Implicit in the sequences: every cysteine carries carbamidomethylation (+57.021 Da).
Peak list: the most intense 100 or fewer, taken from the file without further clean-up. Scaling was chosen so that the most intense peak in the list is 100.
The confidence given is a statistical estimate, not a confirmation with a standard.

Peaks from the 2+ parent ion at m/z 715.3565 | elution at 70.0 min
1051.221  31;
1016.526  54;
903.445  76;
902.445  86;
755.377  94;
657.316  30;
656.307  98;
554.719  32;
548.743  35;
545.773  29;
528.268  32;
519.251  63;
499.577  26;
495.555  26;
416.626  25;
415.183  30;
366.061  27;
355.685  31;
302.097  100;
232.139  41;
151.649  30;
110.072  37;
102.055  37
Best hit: DGELLFVHSAEGR
ID confidence: confident, 99%
Not ruled out: none in contention
Chemical formula: C62H96N18O21; Calculated monoisotopic mass: 1428.6997 Da; Matched intensity: 68%; Residues whose order the peaks leave open: D1-E3, S9-E11, G12-R13
Fragment ions: 102.055 Imm-E, 110.072 Imm-H, 232.139 y2, 302.097 b3, 415.183 b4, 519.251 y5, 528.268 b5, 656.307 y6, 657.316 y6 isotope, 755.377 y7, 902.445 y8, 903.445 y8 isotope

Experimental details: Sampled organism(s): Sparus aurata. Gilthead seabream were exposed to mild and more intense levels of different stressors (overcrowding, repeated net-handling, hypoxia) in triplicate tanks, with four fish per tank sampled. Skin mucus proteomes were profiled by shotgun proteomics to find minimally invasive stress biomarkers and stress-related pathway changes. For digestion, trypsin was used. The peptides were measured on Q Exactive.